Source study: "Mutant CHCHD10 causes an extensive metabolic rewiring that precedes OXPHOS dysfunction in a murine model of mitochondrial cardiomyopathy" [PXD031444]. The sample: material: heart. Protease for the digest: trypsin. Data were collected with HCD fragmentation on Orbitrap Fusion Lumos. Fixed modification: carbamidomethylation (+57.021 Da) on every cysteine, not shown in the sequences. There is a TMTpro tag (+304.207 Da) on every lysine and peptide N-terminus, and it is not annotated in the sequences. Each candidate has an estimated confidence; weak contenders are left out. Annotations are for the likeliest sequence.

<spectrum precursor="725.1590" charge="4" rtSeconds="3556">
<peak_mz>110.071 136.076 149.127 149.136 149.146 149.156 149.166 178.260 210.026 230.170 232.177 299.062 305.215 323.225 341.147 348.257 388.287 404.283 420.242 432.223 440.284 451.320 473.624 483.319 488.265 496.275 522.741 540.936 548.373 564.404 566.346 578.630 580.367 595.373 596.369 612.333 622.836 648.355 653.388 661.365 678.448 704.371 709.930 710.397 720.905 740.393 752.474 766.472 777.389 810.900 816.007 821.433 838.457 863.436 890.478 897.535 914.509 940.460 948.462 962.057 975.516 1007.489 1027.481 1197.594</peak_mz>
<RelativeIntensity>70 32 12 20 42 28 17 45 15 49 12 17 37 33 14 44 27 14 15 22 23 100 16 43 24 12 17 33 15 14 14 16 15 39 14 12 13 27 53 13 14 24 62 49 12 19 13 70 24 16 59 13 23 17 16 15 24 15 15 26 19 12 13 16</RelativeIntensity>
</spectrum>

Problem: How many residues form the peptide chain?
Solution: Residues: 17.

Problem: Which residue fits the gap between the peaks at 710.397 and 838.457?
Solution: Observed difference: 128.060. Matching residue: glutamine (Q). Residue mass: 128.059.

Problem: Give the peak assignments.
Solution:
| m/z | ion |
|---|---|
| 451.320 | y1+ |
| 595.373 | y3+ |
| 710.397 | y4+ |
| 838.457 | y5+ |
| 975.516 | y6+ |
| 488.265 | y6++ |
| 740.393 | y10++ |
| 420.242 | b1+ |
| 483.319 | b3++ |
| 596.369 | b5++ |
| 653.388 | b6++ |
| 709.930 | b7++ |
| 766.472 | b8++ |
| 816.007 | b9++ |
| 897.535 | b10++ |
| 962.057 | b11++ |
| 821.433 | y5-NH3+ |
| 720.905 | p-NH3++++ |
| 341.147 | int PEN |
| 440.284 | int NLLV |
| 110.071 | imm(H) |
| 136.076 | imm(Y) |
| 305.215 | cleaved tag |

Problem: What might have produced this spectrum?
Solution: DIKPENLLVYEHQDGSK
Certainty: 99%
Other possibilities: none